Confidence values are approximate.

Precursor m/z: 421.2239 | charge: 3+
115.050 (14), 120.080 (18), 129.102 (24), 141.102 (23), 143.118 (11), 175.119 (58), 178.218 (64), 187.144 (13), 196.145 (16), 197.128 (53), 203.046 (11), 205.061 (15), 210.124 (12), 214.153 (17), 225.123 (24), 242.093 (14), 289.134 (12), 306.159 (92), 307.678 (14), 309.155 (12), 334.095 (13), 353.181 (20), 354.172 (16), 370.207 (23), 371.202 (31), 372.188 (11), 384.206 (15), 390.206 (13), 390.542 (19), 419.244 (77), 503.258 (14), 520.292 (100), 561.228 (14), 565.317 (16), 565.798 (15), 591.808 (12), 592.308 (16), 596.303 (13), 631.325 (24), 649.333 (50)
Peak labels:
y1: 175.119
y2: 306.159
y3: 419.244
y3^2: 210.124
y4: 520.292
y5: 649.333
y2-NH3: 289.134
y5-H2O: 631.325
b2-NH3: 225.123
b3-H2O: 353.181
b4-NH3: 596.303
a2: 214.153
internal EK(+114.04): 372.188
Leading candidate: QLEK(+114.04)ETLMR
Estimated confidence: very strong
Matched intensity: 49%
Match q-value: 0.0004
Protein: Lamin-B2 (LMNB2, Q03252)
Protein positions: 197-205
Taxon: Homo sapiens
Residues the ladder does not order: Q1-K4

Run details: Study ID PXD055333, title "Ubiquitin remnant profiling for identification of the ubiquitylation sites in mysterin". Organism of origin: Homo sapiens. Sample details: strain: HEK293T; material: cells; extract: K-ε-GG ubiquitin remnant peptide enrichment. The peptides result from digestion with trypsin. MS/MS on Orbitrap Fusion Lumos, fragmentation by HCD.